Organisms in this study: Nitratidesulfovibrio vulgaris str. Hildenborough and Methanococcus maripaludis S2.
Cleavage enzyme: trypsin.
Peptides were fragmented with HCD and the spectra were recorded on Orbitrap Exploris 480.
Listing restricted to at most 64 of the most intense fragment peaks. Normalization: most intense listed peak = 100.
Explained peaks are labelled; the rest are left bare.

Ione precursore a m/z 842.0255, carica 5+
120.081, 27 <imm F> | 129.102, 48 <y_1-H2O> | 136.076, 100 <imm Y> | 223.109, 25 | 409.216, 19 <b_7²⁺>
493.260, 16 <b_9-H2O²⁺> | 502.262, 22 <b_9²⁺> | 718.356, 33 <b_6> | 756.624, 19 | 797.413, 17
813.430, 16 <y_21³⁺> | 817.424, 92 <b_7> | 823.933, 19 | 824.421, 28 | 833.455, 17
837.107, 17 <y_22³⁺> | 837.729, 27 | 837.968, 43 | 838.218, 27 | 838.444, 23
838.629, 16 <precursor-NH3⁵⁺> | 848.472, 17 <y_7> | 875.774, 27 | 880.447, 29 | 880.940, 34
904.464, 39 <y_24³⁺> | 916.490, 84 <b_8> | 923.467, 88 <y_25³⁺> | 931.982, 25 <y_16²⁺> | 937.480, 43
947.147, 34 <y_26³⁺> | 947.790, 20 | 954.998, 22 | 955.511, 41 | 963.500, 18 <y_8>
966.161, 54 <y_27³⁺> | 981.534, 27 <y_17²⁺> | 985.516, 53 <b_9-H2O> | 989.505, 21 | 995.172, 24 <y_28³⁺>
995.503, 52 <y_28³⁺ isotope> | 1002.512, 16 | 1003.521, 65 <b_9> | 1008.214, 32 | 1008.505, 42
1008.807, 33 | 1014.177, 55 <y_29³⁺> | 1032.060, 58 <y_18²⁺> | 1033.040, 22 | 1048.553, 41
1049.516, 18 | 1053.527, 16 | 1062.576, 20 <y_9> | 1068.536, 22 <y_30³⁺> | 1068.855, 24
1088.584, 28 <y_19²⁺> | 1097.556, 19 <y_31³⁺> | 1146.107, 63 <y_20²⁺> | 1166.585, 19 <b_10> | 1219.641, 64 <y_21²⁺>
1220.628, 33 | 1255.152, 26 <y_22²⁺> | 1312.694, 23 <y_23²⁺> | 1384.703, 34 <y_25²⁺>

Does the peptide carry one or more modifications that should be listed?
No.

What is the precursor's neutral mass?
By the relation M = (m/z − 1.00728) × 5, M is 4205.091 Da.

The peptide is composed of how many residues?
39 residues long.

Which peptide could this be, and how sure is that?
{"ADDRIFVVSYGSGAGSDAFDITVTDRISEVVDKEITTEK": "99%"}